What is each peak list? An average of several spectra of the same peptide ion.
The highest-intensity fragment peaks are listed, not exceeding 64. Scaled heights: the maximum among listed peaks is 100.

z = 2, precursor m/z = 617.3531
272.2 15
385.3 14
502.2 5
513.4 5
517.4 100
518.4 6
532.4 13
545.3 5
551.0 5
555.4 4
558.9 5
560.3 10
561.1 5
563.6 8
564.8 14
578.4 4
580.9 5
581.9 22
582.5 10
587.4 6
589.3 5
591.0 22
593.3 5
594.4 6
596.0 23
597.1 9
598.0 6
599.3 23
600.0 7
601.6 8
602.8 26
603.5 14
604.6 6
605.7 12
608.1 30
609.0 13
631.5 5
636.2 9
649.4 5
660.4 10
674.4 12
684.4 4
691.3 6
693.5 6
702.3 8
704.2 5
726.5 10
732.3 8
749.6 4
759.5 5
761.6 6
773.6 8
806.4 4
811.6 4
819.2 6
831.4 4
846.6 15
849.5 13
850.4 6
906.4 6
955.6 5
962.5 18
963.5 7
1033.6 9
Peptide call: ISPYVAAFLPR
Est. probability: 99%
Alternatives: n/a
Molecular formula: C60H92N14O14 | Calculated monoisotopic mass: 1232.6917 Da | Matched intensity: 39% | Stretches of unproven order: I1-S2, P3-Y4, P10-R11
Annotated peaks:
272.2 y2
385.3 y3
517.4 y9^2+
532.4 y4
560.3 b5
603.5 y5
604.6 y5 M+1
631.5 b6
674.4 y6
684.4 b7-H2O
702.3 b7
773.6 y7
831.4 b8-H2O
849.5 b8
850.4 b8 M+1
962.5 b9
963.5 b9 M+1
1033.6 y9

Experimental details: Source species: Schizosaccharomyces pombe. Fragmentation: CID. Fragment masses are of low resolution, good to about 0.5 m/z.